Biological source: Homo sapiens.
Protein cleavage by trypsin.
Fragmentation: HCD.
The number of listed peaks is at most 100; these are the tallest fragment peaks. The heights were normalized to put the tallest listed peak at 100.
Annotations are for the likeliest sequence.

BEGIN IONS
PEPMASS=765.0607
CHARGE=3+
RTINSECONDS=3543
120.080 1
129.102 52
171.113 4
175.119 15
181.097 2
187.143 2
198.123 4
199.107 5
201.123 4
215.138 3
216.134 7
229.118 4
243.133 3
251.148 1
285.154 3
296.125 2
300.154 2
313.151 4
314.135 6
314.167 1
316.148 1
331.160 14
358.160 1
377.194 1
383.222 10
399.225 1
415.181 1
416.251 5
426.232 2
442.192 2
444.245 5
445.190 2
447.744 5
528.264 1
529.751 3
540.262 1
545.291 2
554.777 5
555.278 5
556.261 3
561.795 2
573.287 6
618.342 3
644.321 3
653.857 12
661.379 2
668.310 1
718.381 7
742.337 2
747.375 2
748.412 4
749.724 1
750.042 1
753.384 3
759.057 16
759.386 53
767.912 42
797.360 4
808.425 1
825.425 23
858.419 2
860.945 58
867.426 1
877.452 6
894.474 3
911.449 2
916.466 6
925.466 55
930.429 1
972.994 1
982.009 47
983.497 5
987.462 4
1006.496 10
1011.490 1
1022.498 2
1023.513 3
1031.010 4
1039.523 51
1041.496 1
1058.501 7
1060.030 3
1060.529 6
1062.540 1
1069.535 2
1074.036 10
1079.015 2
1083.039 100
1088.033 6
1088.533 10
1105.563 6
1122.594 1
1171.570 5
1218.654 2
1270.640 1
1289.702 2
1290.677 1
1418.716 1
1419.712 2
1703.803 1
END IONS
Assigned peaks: y19²⁺ 1083.04 | y15²⁺ 860.95 | y16²⁺ 925.47 | prec-NH3³⁺ 759.39 | y18²⁺ 1039.52 | y17²⁺ 982.01 | y13²⁺ 767.91 | y14²⁺ 825.43 | prec-H2O³⁺ 759.06 | y1 175.12 | b3 331.16 | y11²⁺ 653.86 | y19-H2O²⁺ 1074.04 | y8-NH3 1006.50 | y6²⁺ 383.22 | b2 216.13 | y12²⁺ 718.38 | b10 1058.50 | b3-NH3 314.14 | y16-H2O²⁺ 916.47 | y9-NH3 1105.56 | b5 573.29 | y7-NH3 877.45 | b19²⁺ 13C 1060.53 | b5-H2O 555.28 | y7²⁺ 447.74 | a4 416.25 | b2-NH3 199.11 | b4 444.25 | b11 1171.57 | b9 987.46 | b3-H2O 313.15 | b2-H2O 198.12 | y18-NH3²⁺ 1031.01 | y6-NH3 748.41 | int DL-CO 201.12 | int DL 229.12 | b19²⁺ 1060.03 | b6 644.32 | y8 1023.51 | y7 894.47 | b5-NH3 556.26 | y10²⁺ 618.34 | b10²⁺ 529.75 | int LE-CO 215.14 | int LE 243.13 | b8 858.42 | a5 545.29 | y10-NH3 1218.65 | int SDLE 445.19 | b4-H2O 426.23 | y9²⁺ 561.80 | int VEA 300.15 | y5-NH3 661.38 | y12-NH3 13C 1419.71 | y12-NH3 1418.72 | y9 1122.59 | int DLE 358.16 | int EAN(+0.98)V 415.18 | int SDL 316.15 | b12 1270.64 | imm F 120.08
Plausible peptides:
#1 KSDLEAN(+0.98)VEALVEESSFLRR: very high, 99%
PTMs: deamidation on N7
Mass error: +0.2 ppm
Share of listed intensity explained: 83%
Cleavages seen: 15 of 19
Species: Homo sapiens
Neutral mass: 2292.160 Da
Residues the ladder does not order: S15-R19